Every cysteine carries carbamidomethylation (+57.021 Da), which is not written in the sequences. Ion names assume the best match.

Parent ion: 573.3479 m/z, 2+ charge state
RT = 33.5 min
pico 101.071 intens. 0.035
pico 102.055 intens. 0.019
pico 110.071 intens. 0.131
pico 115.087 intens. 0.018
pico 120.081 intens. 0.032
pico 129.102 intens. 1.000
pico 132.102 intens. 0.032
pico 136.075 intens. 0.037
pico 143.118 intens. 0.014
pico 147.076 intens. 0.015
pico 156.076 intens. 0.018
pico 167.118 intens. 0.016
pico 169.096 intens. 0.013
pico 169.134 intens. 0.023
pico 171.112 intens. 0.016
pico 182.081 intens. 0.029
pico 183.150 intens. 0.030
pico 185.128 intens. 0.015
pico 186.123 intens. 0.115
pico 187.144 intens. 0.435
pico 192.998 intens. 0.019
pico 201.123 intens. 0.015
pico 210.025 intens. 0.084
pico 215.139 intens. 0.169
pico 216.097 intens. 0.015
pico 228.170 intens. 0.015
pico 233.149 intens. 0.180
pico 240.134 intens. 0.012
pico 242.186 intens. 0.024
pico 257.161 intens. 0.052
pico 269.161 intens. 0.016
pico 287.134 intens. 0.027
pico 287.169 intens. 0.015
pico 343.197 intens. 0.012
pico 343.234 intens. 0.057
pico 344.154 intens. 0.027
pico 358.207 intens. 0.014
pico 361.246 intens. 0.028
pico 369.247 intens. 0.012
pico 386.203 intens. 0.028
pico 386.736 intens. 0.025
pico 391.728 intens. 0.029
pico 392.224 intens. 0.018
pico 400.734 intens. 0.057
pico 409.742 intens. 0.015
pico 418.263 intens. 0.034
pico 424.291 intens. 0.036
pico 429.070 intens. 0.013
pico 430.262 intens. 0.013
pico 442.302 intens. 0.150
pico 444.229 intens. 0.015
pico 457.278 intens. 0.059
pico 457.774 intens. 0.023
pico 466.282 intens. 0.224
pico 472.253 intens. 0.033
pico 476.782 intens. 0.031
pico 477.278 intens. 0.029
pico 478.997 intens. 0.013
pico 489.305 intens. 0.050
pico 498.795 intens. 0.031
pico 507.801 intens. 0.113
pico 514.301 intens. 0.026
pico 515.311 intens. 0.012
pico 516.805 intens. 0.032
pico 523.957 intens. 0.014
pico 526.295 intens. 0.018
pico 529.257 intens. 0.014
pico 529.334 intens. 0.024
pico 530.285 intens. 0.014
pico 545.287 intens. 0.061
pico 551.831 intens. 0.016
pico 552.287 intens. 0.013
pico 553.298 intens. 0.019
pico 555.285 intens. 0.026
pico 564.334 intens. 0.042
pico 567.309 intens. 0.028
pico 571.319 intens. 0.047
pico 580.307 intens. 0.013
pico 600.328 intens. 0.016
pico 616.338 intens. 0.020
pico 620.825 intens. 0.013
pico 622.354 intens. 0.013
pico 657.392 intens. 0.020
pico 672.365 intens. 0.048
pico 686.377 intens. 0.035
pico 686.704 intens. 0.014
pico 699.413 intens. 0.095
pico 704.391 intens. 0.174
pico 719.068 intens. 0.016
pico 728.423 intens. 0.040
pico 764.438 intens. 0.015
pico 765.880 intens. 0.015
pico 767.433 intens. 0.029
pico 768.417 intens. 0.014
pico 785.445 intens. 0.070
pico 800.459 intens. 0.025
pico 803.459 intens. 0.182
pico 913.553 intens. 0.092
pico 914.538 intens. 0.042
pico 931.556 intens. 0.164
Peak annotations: y1+ +L at 132.102, y2+ +T at 233.149, y3+ +K at 361.246, y4+ +G at 418.263, y5+ +A at 489.305, y7+ +SQ at 704.391, y8+ +V at 803.459, y9+ +K at 931.556, y9++ at 466.282, b2+ +TL at 215.139, b3+ +K at 343.234, b4+ +V at 442.302, b5+ +S at 529.334, b6+ +Q at 657.392, b7+ +A at 728.423, b8+ +G at 785.445, b9+ +K at 913.553, b9++ at 457.278, b10++ +T at 507.801, y6-NH3+ at 600.328, y7-H2O+ at 686.377, y9-NH3+ at 914.538, y9-NH3++ at 457.774, b4-H2O+ at 424.291, b8-H2O+ at 767.433, b8-NH3+ at 768.417, b10-H2O++ at 498.795, a2+ at 187.144, GK internal at 186.123, SQ internal at 216.097, KV internal at 228.170, LK internal at 242.186, AGK internal at 257.161, GKT-H2O internal at 269.161, SQA internal at 287.134, GKT internal at 287.169, SQAG internal at 344.154, AGKT internal at 358.207, VSQA internal at 386.203, imm. Q at 101.071
Possible sequences: {"TLKVSQAGKTL": "99%"}
Elemental formula: C50H92N14O16
Calculated monoisotopic mass: 1144.6816 Da
Mass error: -0.3 ppm
Source protein: Cathepsin D (CTSD, P07339)
Residues: 355-365
Precursor neutral mass: 1144.681 Da

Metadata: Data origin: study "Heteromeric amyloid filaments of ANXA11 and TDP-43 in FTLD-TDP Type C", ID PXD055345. The sample derives from Homo sapiens. Sample conditions: material: prefrontal cortex, sarkosyl-insoluble filament extract; clinical group: FTLD-TDP type C; extract: sarkosyl-insoluble, chymotrypsin digest; fraction: 4. Peptides were produced with chymotrypsin as the protease. The fragmentation method was HCD, and the measurements were made on Q Exactive Plus.